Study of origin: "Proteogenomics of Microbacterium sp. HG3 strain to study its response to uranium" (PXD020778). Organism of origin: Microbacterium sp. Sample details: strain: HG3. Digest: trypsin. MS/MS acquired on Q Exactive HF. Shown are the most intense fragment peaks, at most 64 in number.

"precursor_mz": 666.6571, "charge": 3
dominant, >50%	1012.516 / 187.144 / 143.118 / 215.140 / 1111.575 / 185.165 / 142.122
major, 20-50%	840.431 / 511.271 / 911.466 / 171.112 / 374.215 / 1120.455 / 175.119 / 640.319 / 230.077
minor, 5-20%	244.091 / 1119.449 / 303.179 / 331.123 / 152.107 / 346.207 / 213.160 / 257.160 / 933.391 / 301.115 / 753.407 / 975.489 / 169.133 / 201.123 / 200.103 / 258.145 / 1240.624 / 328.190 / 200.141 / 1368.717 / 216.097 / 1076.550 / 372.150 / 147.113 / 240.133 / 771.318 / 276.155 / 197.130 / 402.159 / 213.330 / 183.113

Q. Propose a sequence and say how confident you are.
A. ITDDANEQVTASLEHAQR, near certain

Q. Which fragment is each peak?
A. 1012.516: y9, 187.144: a2, 215.140: b2, 1111.575: y10, 840.431: y7, 511.271: y4, 911.466: y8, 374.215: y3, 175.119: y1, 640.319: y5, 244.091: int. NE, 303.179: y2, 301.115: int. DAN, 753.407: y6, 201.123: int. VT, 200.103: int. AQ, 216.097: int. NE-28, 372.150: int. NEQ, 197.130: b2-18, 183.113: int. VT-18

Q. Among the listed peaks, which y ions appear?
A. y1, y2, y3, y4, y5, y6, y7, y8, y9 and y10.

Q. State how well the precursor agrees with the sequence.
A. Theoretical m/z = 666.6556, thus error = +2.2 ppm.

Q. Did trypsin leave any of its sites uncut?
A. Zero missed sites.

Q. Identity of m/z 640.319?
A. m/z 640.319 is assigned as y5, that is, the last 5 residues (EHAQR), charge 1+.